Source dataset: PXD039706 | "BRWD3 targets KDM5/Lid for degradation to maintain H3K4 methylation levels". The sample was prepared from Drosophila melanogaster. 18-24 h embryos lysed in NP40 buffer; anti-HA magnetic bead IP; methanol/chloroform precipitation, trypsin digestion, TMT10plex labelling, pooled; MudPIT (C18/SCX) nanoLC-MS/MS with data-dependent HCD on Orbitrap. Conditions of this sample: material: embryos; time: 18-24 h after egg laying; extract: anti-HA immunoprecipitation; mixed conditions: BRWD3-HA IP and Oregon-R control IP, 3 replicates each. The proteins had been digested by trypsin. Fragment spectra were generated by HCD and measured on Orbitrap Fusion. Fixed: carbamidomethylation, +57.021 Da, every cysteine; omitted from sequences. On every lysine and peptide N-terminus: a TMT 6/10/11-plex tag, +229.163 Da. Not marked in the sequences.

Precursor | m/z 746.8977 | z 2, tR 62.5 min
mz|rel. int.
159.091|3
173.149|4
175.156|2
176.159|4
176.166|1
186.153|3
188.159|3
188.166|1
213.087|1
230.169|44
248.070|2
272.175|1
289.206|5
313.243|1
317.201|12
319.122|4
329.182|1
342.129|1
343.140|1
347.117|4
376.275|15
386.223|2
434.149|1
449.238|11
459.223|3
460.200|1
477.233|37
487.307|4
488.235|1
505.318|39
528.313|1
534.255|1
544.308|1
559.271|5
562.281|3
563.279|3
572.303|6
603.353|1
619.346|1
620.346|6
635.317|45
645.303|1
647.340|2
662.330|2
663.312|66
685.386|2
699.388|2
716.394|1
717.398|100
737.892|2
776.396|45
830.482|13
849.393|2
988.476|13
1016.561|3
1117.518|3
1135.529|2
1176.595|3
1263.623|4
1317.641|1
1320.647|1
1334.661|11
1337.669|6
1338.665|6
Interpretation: SCWIPDEK (99%)
Modified residues: only the fixed ones
Elemental formula: C61[13C]8H107N13[15N]2O19S
Monoisotopic mass: 1491.7797 Da
Share of listed intensity explained: 84%
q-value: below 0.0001
Peaks accounted for:
  159.091 Imm-W
  213.087 internal PD
  230.169 whole tag
  289.206 a1
  317.201 b1
  319.122 internal CW-CO
  342.129 internal PDE
  347.117 internal CW
  376.275 y1
  449.238 a2
  459.223 b2-H2O
  460.200 internal CWI
  477.233 b2
  487.307 y2-H2O
  505.318 y2
  620.346 y3
  635.317 a3
  645.303 b3-H2O
  663.312 b3
  699.388 y4-H2O
  717.398 y4
  737.892 p-H2O^2
  776.396 b4
  830.482 y5
  988.476 b6
  1016.561 y6
  1117.518 b7
  1176.595 y7